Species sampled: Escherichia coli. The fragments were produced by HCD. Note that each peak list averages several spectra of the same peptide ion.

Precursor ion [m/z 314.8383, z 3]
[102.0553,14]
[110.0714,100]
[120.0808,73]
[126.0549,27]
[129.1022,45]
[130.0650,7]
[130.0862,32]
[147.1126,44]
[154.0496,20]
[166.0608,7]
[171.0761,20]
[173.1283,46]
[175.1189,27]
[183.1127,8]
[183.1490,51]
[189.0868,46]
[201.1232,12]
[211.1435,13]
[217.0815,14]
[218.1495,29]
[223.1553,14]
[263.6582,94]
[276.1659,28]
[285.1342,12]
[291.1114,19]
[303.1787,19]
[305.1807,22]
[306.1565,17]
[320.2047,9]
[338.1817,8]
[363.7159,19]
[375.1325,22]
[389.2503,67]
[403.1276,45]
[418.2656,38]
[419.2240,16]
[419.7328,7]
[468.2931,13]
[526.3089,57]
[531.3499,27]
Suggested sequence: SESLHLTR
P(correct): 99%
Calculated mass: 941.4930 Da; Backbone bonds with an ion: 5 of 7; Protein match: Carnitinyl-CoA dehydratase (caiD, P31551); Protein positions: 2-9; Protein's organism: Escherichia coli; Order not fixed by the main ion series: S1-E2, S3-L4
Ion assignments: 102.06 (Imm-E); 110.07 (Imm-H); 173.13 (int(SL-CO)); 175.12 (y1); 183.11 (int(SL-H2O)); 189.09 (a2); 201.12 (int(SL)); 217.08 (b2); 263.66 (y4++); 276.17 (y2); 338.18 (int(SLH)); 363.72 (y6++); 389.25 (y3); 526.31 (y4)